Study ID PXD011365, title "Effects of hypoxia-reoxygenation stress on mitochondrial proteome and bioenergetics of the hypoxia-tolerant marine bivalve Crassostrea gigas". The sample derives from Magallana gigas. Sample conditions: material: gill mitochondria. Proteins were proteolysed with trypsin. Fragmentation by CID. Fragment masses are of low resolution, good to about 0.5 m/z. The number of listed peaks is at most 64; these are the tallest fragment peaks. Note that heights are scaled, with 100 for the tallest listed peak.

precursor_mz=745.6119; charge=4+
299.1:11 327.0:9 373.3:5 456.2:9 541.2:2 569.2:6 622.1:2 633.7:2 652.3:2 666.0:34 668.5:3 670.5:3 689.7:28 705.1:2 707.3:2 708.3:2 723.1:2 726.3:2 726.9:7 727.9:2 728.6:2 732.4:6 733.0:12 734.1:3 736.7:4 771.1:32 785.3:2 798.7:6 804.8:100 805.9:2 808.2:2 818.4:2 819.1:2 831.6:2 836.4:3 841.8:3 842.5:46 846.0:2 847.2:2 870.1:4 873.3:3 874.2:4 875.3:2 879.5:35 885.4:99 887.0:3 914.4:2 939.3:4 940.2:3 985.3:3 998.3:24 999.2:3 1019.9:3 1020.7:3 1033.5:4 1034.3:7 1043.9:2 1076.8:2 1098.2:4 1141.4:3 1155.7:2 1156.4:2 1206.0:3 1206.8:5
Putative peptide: YYEITDEAPYVHYLSLYQSRDPTR
Assignment confidence: 99%
Modified residues: none; Chemical formula: C136H195N33O43; Monoisotopic mass: 2978.4087 Da; Precursor mass error: +3.3 ppm; Order not fixed by the main ion series: P9-L14, S15-D21, P22-R24
Labelled peaks:
299.1 11 a2+
327.0 9 b2+
373.3 5 y3+
456.2 9 b3+
541.2 2 n/a
569.2 6 b4+
622.1 2 n/a
633.7 2 n/a
652.3 2 b5-H2O+
666.0 34 y16+++
668.5 3 n/a
670.5 3 b5+
689.7 28 y17+++
705.1 2 n/a
707.3 2 n/a
708.3 2 n/a
723.1 2 n/a
726.3 2 n/a
726.9 7 n/a
727.9 2 n/a
728.6 2 n/a
732.4 6 n/a
733.0 12 n/a
734.1 3 n/a
736.7 4 n/a
771.1 32 y19+++
785.3 2 n/a
798.7 6 n/a
804.8 100 y20+++
805.9 2 n/a
808.2 2 n/a
818.4 2 n/a
819.1 2 n/a
831.6 2 n/a
836.4 3 n/a
841.8 3 n/a
842.5 46 y21+++ or y7-NH3+
846.0 2 n/a
847.2 2 n/a
870.1 4 n/a
873.3 3 n/a
874.2 4 n/a
875.3 2 n/a
879.5 35 b14++
885.4 99 y22+++
887.0 3 n/a
914.4 2 b7+
939.3 4 n/a
940.2 3 n/a
985.3 3 b8+
998.3 24 y16++
999.2 3 n/a
1019.9 3 n/a
1020.7 3 n/a
1033.5 4 y17++
1034.3 7 n/a
1043.9 2 n/a
1076.8 2 n/a
1098.2 4 y18++
1141.4 3 n/a
1155.7 2 n/a
1156.4 2 n/a
1206.0 3 y20++
1206.8 5 n/a